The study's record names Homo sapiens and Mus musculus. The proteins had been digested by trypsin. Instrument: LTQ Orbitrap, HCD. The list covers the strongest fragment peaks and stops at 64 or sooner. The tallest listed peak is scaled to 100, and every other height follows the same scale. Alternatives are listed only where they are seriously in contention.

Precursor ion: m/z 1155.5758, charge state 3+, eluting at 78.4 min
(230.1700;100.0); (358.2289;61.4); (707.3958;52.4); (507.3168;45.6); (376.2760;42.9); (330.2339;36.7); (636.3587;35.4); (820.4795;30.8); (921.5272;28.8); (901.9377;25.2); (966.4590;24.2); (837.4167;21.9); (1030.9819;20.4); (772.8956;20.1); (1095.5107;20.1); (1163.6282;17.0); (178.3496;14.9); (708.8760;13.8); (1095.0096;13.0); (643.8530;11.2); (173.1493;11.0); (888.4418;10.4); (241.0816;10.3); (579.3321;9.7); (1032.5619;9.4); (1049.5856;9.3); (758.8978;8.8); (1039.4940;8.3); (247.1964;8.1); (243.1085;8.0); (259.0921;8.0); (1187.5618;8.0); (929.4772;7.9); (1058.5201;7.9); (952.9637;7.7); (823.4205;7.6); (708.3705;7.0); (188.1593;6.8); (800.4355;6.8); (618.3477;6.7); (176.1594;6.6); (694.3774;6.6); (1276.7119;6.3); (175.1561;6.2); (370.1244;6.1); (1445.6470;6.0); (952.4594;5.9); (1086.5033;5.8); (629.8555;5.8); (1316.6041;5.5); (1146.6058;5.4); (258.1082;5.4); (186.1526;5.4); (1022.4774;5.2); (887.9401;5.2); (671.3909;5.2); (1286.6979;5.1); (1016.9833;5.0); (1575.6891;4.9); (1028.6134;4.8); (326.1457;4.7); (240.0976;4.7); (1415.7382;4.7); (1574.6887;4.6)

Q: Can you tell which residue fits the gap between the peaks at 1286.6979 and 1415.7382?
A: Measured gap 129.0403 versus residue mass 129.0426: a match to glutamate (E).

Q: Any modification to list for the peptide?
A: Modified: yes (a TMT 6/10/11-plex tag on the N-terminus, a TMT 6/10/11-plex tag on K4 and a TMT 6/10/11-plex tag on K23).

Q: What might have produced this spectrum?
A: [+229.1629]-QPSK[+229.1629]EEEEEEEEEQLNQTLAEMK[+229.1629], probability 99%

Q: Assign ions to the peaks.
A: y1 (376.2760) | y2 (507.3168) | y3 (636.3587) | y4 (707.3958) | y5 (820.4795) | y6 (921.5272) | y7 (1049.5856) | y8 (1163.6282) | y9 (1276.7119) | b1 (358.2289) | b5 (1028.6134) | b6^2 (579.3321) | b7 (1286.6979) | b7^2 (643.8530) | b8 (1415.7382) | b8^2 (708.3705) | b9^2 (772.8956) | b10^2 (837.4167) | b11^2 (901.9377) | b12^2 (966.4590) | b13^2 (1030.9819) | b14^2 (1095.0096) | y3-H2O (618.3477) | y7-NH3 (1032.5619) | y8-NH3 (1146.6058) | y9-H2O^2 (629.8555) | y10-NH3^2 (694.3774) | y11-NH3^2 (758.8978) | y12-NH3^2 (823.4205) | y13-NH3^2 (887.9401) | y14-NH3^2 (952.4594) | y15-NH3^2 (1016.9833) | b14-NH3^2 (1086.5033) | a1 (330.2339) | internal-EQ-H2O (240.0976) | internal-EE-H2O (241.0816) | internal-NQ (243.1085) | internal-EQ (258.1082) | internal-EE (259.0921) | internal-PSK[+229.1629]E (671.3909) | internal-PSK[+229.1629]EE (800.4355) | internal-PSK[+229.1629]EEE (929.4772) | tag ion (230.1700) | y13-NH3^2 M+1 (888.4418) | y14-NH3^2 M+1 (952.9637) | b14^2 M+1 (1095.5107)